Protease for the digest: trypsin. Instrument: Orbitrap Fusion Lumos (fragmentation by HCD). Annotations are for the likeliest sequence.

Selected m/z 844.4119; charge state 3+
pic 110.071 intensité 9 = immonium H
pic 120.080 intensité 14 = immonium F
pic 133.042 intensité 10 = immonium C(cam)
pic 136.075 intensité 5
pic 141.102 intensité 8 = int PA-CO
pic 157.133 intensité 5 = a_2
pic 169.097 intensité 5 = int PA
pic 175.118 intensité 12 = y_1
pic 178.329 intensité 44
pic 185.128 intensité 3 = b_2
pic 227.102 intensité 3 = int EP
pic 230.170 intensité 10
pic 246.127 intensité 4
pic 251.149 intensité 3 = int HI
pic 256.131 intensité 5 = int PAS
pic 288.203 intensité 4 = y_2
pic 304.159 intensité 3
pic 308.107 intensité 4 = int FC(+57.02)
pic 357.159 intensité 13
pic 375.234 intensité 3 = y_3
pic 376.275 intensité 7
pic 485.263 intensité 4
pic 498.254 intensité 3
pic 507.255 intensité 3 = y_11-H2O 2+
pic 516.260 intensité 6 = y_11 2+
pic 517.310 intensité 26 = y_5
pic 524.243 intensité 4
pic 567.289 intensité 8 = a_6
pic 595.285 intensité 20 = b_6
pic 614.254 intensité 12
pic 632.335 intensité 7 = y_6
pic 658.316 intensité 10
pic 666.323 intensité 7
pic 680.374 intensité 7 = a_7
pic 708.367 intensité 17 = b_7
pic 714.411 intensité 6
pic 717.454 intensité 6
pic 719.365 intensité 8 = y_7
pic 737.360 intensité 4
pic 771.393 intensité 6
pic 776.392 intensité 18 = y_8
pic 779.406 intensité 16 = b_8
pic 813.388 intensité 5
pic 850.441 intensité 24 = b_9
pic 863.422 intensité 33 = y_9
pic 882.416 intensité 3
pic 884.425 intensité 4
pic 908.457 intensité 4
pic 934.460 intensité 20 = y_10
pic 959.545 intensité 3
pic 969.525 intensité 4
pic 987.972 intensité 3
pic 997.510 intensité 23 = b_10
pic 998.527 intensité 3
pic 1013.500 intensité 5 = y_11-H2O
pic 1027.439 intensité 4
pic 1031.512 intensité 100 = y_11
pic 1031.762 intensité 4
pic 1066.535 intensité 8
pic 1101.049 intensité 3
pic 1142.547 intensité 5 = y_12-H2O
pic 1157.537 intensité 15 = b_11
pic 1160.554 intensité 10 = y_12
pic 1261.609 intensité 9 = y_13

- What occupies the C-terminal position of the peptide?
  The residue is arginine (R).

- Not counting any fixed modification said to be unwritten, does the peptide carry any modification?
  Yes, it carries carbamidomethylation on C11.

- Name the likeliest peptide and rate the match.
  LASGEHIAAFC(+57.02)LTEPASGSDAASIR
Confidence in the match: confident

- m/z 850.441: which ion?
  mz=850.441; ion=b_9; description=the first 9 residues (LASGEHIAA), charge 1+